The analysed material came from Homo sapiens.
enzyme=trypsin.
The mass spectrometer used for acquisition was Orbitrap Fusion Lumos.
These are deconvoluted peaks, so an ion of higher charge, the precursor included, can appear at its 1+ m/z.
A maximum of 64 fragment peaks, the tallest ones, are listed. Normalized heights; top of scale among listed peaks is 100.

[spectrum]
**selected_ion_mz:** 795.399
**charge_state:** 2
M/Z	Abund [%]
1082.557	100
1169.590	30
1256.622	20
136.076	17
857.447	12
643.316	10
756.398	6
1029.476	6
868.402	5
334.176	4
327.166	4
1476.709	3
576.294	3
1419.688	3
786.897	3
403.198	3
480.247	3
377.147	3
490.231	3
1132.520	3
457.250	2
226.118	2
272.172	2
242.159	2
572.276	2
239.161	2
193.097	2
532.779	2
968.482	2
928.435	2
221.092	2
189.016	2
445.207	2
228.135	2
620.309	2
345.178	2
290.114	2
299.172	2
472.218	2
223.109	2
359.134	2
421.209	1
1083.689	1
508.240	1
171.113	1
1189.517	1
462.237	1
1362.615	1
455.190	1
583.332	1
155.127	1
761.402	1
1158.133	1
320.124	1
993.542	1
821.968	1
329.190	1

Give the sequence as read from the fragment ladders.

A neutral mass of 1588.783 Da follows from the precursor at m/z 795.399 with charge 2+.

Starting from water plus a proton (19.018), the y series reads from the C-terminus:
y1 155.127: +136.109 = K(+8.01)
y2 242.159: +87.032 = S
y3 329.190: +87.031 = S
y4 457.250: +128.060 = Q
y5 572.276: +115.026 = D
y6 643.316: +71.040 = A
y7 756.398: +113.082 = L/I
y8 857.447: +101.049 = T
y10 1082.557: +225.110 = possibly P + Q
y11 1169.590: +87.033 = S
y12 1256.622: +87.032 = S
y13 1419.688: +163.066 = Y
y14 1476.709: +57.021 = G
From the last y ion to the whole peptide (MH+): 113.08 = L/I

b ladder, read from the N-terminal end, beginning with a proton (1.007):
b2 171.113: +170.106 = possibly A + V, or G + L/I
b3 334.176: +163.063 = Y
b4 421.209: +87.033 = S
b5 508.240: +87.031 = S

Sequence with mass gaps: LGYSS(225.110 Da)TLADQSSK(+8). Leu and Ile weigh the same, so both are written L.

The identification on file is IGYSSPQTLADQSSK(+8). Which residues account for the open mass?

The gap of 225.110 is PQ, calculated 225.111.
Peptide mass: 1588.782 Da (calculated).

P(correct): 99%
Annotated peaks: 155.127: y1, 242.159: y2, 329.190: y3, 457.250: y4, 572.276: y5, 643.316: y6, 756.398: y7, 857.447: y8, 1082.557: y10, 1169.590: y11, 1256.622: y12, 1419.688: y13, 1476.709: y14, 171.113: b2, 334.176: b3, 421.209: b4, 508.240: b5, 968.482: y9-17, 532.779: y10-18^2, 576.294: y11-18^2, 403.198: b4-18, 490.231: b5-18, 480.247: a5, 193.097: internal-GY-28, 221.092: internal-GY, 226.118: internal-PQ, 327.166: internal-PQT, 136.076: immonium Y